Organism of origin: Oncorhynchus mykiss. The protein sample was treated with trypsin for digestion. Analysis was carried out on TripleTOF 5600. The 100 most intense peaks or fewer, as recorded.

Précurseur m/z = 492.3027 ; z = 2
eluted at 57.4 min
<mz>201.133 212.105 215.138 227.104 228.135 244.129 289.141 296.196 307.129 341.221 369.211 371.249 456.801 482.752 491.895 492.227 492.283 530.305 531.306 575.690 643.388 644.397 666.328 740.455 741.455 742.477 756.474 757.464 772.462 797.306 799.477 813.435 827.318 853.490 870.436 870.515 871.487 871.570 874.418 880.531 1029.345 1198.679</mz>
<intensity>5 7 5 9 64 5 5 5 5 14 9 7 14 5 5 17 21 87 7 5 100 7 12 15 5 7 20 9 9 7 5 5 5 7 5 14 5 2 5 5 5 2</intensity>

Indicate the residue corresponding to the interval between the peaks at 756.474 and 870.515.
Delta = 114.041; match: asparagine (N) (residue mass 114.043).

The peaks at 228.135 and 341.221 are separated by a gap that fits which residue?
Spacing 113.086 -> leucine or isoleucine (L/I), residue mass 113.084.

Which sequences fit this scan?
INILGANLR - 99%

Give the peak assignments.
228.135 -> b2 | 341.221 -> b3 | 530.305 -> y5 | 531.306 -> y5 isotope | 643.388 -> y6 | 756.474 -> y7 | 853.490 -> y8-NH3 | 870.515 -> y8

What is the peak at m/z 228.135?
The ion observed at m/z 228.135 is b2. It represents the first 2 residues (IN), charge 1+.

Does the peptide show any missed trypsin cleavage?
Zero.